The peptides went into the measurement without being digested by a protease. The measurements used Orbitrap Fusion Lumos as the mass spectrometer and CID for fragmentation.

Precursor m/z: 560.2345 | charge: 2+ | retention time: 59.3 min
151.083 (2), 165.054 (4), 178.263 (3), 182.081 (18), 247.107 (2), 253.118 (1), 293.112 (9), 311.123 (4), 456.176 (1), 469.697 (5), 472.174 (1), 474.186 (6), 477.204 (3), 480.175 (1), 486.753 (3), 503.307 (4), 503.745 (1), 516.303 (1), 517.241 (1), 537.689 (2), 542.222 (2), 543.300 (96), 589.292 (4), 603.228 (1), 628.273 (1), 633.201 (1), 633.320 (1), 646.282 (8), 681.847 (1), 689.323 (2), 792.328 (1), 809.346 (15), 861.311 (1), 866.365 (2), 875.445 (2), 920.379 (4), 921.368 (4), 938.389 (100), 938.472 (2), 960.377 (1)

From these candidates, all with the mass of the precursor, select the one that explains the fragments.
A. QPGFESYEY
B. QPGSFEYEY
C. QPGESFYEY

Option B. For the b and y ions, the match counts are 6 for A, 8 for B and 6 for C.

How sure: confident, 99%
Matched peaks: y1 = 182.08 | y2 = 311.12 | y3 = 474.19 | y4 = 603.23 | b5 = 517.24 | b6 = 646.28 | b7 = 809.35 | b8 = 938.39 | y2-18 = 293.11 | y3-18 = 456.18 | b6-18 = 628.27 | b8-18 = 920.38 | b8-17 = 921.37